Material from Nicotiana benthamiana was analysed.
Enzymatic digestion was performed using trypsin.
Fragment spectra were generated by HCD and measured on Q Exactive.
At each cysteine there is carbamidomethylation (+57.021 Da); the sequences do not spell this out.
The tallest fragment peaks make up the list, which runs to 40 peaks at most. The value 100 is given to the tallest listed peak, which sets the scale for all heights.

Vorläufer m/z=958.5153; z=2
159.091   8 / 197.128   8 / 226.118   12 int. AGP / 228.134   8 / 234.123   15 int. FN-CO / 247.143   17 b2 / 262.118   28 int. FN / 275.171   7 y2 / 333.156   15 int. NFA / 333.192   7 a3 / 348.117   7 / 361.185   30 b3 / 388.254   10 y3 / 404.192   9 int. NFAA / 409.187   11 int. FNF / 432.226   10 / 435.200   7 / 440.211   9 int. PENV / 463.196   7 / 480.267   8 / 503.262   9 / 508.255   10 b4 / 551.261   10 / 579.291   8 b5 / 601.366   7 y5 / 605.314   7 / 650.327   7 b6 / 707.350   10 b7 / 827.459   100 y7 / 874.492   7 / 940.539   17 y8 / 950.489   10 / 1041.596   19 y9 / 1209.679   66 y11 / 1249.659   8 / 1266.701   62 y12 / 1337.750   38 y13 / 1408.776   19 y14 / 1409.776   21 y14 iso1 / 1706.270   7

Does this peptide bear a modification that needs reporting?
No, none to report.

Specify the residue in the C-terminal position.
K (lysine).

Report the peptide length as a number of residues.
A total of 18 residues.

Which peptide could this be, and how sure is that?
VFNFAAGPATLPENVLQK
Certainty: secure, 99%

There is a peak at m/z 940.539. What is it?
The identity of the m/z 940.539 peak is y8: the last 8 residues (LPENVLQK), charge 1+.